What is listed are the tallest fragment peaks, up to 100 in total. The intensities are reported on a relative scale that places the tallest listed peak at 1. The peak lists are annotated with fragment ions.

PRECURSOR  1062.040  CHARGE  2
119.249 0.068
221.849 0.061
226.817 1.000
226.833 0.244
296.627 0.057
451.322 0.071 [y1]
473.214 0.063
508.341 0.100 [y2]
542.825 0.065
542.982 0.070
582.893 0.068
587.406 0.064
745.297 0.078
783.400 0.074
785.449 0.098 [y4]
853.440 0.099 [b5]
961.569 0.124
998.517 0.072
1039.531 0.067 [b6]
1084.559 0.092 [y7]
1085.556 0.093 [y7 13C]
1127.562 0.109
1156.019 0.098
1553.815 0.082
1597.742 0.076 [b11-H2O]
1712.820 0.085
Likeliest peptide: [TMTpro]-YEGQAWSPDNYGK[TMTpro]
Estimated confidence: 0.90
Modifications: a TMTpro tag on the N-terminus and a TMTpro tag on K13
Chemical formula: C84[13C]14H141N19[15N]4O29
Monoisotopic mass: 2122.0617 Da
Bonds covered: 5 of 12
Taxon: Bdellovibrio bacteriovorus
Order taken from the database: Y1-A5, S7-D9, N10-Y11

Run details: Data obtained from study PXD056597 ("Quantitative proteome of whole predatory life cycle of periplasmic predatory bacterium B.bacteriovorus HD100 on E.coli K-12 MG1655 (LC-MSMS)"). The sample under study is from Bdellovibrio bacteriovorus HD100. Sample conditions: strain: HD100 and K-12 MG1655; material: cell pellet; genotype: wild type; medium: Ca/HEPES buffer. Peptides were generated by digestion with trypsin. Acquisition instrument: Orbitrap Fusion Lumos.